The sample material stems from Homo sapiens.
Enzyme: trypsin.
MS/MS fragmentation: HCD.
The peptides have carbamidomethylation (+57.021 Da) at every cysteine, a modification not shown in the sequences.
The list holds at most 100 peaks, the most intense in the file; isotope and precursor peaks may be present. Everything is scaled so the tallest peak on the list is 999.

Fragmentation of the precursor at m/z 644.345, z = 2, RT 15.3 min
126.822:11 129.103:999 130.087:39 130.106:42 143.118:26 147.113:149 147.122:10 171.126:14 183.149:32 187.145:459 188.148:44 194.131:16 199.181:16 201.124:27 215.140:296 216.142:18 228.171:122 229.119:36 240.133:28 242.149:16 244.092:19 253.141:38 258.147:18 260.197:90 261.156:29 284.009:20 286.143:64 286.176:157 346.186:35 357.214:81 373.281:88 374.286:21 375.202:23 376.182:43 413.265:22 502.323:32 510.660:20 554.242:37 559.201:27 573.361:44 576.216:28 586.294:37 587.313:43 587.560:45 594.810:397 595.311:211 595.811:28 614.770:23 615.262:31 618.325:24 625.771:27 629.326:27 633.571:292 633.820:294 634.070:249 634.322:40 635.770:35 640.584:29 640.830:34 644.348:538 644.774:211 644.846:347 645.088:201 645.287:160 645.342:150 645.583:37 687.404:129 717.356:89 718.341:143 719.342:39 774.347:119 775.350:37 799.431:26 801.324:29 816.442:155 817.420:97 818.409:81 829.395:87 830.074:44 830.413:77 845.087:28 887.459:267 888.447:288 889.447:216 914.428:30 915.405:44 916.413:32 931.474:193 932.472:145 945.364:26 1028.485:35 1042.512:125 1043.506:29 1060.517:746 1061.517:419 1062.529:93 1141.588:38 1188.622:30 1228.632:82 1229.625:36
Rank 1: VKEN[+0.9840]ENAELLK 98%
Modified residues: deamidation on N4
Protein match: Coiled-coil domain-containing protein 92 (CCDC92, Q53HC0)
Location: 97-107
Protein's organism: Homo sapiens
Observed mass: 1286.675 Da
Order not shown by the fragments: none
Peak labels:
ion	m/z
y1-H2O	129.103
y9	1060.517
precursor²⁺	644.348
y9 13C	1061.517
y10²⁺	594.810
precursor²⁺ 13C	644.846
y10²⁺ 13C	595.311
y8	931.474
y7	816.442
precursor²⁺ 13C2	645.342
y1	147.113
y8 13C	932.472
y6	687.404
y9-H2O	1042.512
b2	228.171
y9 13C2	1062.529
y2	260.197
y3	373.281
b3	357.214
b8	915.405
y5	573.361
y1-H2O 13C	130.106
y1-NH3	130.087
y10-NH3²⁺	586.294
b9	1028.485
b8 13C	916.413
y4	502.323
y10	1188.622
y9-H2O 13C	1043.506
y10²⁺ 13C2	595.811
y3 13C	374.286